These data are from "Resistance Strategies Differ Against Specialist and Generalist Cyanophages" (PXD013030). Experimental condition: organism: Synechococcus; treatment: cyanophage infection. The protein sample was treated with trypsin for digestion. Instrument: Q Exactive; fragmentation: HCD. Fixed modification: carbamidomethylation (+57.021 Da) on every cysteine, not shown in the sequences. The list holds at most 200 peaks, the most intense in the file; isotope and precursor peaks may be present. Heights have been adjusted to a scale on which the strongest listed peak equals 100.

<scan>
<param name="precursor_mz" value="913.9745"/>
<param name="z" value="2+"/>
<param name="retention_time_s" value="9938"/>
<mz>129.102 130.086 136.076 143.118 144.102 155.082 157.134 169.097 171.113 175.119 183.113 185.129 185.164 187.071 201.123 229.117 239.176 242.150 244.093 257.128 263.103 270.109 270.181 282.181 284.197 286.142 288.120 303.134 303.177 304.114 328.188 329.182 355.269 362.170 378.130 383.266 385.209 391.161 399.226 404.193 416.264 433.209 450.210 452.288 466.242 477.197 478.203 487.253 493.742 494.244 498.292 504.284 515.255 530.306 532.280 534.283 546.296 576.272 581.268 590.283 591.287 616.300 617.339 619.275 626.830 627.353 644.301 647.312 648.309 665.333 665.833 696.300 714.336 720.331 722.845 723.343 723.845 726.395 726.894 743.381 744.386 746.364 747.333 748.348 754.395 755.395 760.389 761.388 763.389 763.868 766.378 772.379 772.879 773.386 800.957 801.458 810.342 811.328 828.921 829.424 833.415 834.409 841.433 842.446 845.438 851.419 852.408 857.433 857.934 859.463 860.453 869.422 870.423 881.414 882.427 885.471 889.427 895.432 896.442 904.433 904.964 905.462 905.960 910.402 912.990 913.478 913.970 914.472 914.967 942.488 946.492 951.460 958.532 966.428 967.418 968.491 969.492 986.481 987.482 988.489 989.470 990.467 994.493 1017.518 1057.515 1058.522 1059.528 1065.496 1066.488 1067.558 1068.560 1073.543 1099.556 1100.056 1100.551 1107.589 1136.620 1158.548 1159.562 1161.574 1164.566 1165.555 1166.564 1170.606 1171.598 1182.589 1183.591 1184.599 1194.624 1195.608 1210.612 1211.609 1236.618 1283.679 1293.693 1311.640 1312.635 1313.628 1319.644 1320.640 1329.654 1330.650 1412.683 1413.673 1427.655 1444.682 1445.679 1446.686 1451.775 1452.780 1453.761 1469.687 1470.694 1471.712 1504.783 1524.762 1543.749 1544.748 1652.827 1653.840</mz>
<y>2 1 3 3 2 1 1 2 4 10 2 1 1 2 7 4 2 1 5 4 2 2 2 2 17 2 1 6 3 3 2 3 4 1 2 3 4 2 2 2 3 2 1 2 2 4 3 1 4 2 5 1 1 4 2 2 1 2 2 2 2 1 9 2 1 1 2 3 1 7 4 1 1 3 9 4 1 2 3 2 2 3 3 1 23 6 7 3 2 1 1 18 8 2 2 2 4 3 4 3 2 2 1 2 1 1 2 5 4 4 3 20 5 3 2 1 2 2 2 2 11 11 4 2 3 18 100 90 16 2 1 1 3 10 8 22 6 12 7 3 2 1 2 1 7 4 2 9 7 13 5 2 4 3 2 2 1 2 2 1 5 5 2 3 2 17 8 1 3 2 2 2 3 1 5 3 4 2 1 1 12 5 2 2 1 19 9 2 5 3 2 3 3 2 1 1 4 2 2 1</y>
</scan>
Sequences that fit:
- LGIVDFDVVDHSNLQR | very strong
Formula: C80H127N23O26; Calculated monoisotopic mass: 1825.9323 Da; Precursor mass error: +1.2 ppm; Intensity explained: 65%; Cleavages seen: 15 of 15; Order taken from the database: none
Fragment ions: 143.118 -> a2, 171.113 -> b2, 175.119 -> y1, 242.150 -> internal-LQ, 263.103 -> internal-DF, 270.181 -> internal-GIV, 284.197 -> b3, 303.177 -> y2, 328.188 -> internal-IVD, 355.269 -> a4, 362.170 -> internal-VDF, 378.130 -> internal-DFD, 383.266 -> b4, 385.209 -> internal-GIVD, 416.264 -> y3, 477.197 -> internal-VDFD, 498.292 -> b5, 530.306 -> y4, 534.283 -> y9(2+), 617.339 -> y5, 627.353 -> b6-H2O, 665.333 -> y11(2+), 665.833 -> y11(2+) iso1, 714.336 -> y12-NH3(2+), 722.845 -> y12(2+), 723.343 -> y12(2+) iso1, 723.845 -> y12(2+) iso2, 754.395 -> y6, 755.395 -> y6 iso1, 760.389 -> b7, 761.388 -> b7 iso1, 763.868 -> y13-NH3(2+), 772.379 -> y13(2+), 772.879 -> y13(2+) iso1, 773.386 -> y13(2+) iso2, 828.921 -> y14(2+), 829.424 -> y14(2+) iso1, 851.419 -> y7-H2O, 857.433 -> y15(2+), 857.934 -> y15(2+) iso1, 859.463 -> b8, 869.422 -> y7, 870.423 -> y7 iso1, 904.964 -> parent-H2O(2+), 905.462 -> parent-H2O(2+) iso1, 905.960 -> parent-H2O(2+) iso2, 913.970 -> parent(2+), 914.472 -> parent(2+) iso1, 914.967 -> parent(2+) iso2, 951.460 -> y8-NH3, 958.532 -> b9, 968.491 -> y8, 969.492 -> y8 iso1, 1067.558 -> y9, 1068.560 -> y9 iso1, 1073.543 -> b10, 1164.566 -> y10-H2O, 1165.555 -> y10-NH3, 1166.564 -> y10-NH3 iso1, 1182.589 -> y10, 1183.591 -> y10 iso1, 1184.599 -> y10 iso2, 1210.612 -> b11, 1211.609 -> b11 iso1, 1311.640 -> y11-H2O, 1312.635 -> y11-NH3, 1313.628 -> y11-NH3 iso1, 1329.654 -> y11, 1330.650 -> y11 iso1, 1427.655 -> y12-NH3, 1444.682 -> y12, 1445.679 -> y12 iso1, 1446.686 -> y12 iso2, 1524.762 -> b14, 1543.749 -> y13, 1544.748 -> y13 iso1, 1652.827 -> b15, 1653.840 -> b15 iso1